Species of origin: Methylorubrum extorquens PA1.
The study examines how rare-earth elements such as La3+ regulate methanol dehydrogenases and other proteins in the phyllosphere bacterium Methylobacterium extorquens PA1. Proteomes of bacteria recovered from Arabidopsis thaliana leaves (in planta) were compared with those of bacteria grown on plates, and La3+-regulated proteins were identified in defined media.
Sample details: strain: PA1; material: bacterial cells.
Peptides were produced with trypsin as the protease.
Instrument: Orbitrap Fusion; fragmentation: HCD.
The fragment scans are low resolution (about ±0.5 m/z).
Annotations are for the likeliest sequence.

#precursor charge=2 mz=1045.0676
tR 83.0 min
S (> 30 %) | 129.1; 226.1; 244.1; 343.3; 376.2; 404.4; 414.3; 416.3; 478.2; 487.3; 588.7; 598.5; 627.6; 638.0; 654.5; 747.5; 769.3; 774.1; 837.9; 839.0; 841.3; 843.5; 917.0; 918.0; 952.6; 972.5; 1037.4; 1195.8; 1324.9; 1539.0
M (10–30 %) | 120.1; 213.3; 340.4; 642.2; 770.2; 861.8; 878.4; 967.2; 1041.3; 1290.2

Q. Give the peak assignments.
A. y4+ (414.3); y6+ +GR (627.6); y11+ (1195.8); y11++ (598.5); y12+ +E (1324.9); y14+ +TI (1539.0); y15++ +F (843.5); y16++ +F (917.0); b2+ +AG (129.1); b4+ +QF (404.4); b7-H2O+ (747.5); imm(F) (120.1)

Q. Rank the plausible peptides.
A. AGQFFTIEPMINLGRPAVK
Assignment confidence: 99%

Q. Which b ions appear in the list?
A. b2 and b4.

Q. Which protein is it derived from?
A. Methionine aminopeptidase (map, A0A1S1P462), residues 210 to 228.

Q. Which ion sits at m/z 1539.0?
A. The signal at m/z 1539.0 corresponds to y14+, namely the last 14 residues (TIEPMINLGRPAVK), charge 1+.

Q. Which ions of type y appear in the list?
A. y4, y6, y11, y12, y14, y15 and y16.